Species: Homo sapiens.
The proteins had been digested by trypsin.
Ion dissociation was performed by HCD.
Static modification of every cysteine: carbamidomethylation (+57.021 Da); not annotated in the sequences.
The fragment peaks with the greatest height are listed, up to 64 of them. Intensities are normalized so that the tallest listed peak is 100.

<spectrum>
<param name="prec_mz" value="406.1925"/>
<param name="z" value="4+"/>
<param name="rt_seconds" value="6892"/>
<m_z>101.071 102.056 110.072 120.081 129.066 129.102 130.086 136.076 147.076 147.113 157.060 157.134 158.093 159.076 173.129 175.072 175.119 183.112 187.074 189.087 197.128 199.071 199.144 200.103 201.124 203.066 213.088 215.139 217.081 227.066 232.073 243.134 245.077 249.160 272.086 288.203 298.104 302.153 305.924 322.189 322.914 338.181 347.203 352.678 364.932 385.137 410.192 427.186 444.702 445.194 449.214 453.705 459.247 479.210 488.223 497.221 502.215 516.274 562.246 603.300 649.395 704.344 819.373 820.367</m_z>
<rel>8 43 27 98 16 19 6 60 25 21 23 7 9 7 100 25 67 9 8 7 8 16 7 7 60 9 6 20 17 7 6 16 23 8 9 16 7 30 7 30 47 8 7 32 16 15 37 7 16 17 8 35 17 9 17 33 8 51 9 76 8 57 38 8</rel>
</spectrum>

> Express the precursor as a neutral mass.
1620.741 Da, the result of (m/z minus 1.00728) times 4.

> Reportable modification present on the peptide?
No modification to report.

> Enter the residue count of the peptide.
Residues: 15.

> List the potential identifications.
* SLEDALSSDTSGHFR (high, 99%)

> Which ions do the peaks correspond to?
173.129  a2
120.081  imm F
603.300  y5
175.119  y1
201.124  b2
704.344  y6
516.274  y4
102.056  imm E
819.373  y7
410.192  y7²⁺
453.705  y8²⁺
497.221  y9²⁺
352.678  y6²⁺
322.189  y2
302.153  y5²⁺
110.072  imm H
147.076  int. SS-CO
175.072  int. SS
157.060  int. SS-H2O
245.077  int. ED
215.139  int. LE-CO
488.223  y9-H2O²⁺
459.247  y3
217.081  int. DT
445.194  b4
243.134  int. LE
199.071  int. DT-H2O
444.702  y8-H2O²⁺
183.112  b2-H2O
203.066  int. SD
158.093  y1-NH3
189.087  int. TS
427.186  b4-H2O
227.066  int. ED-H2O

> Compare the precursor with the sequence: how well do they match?
The computed m/z is 406.1918; the error is therefore +1.8 ppm.

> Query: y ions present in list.
y1, y2, y3, y4, y5, y6, y7, y8 and y9.

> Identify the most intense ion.
m/z 173.129 is labelled a2, which refers to the first 2 residues (SL), charge 1+, minus CO.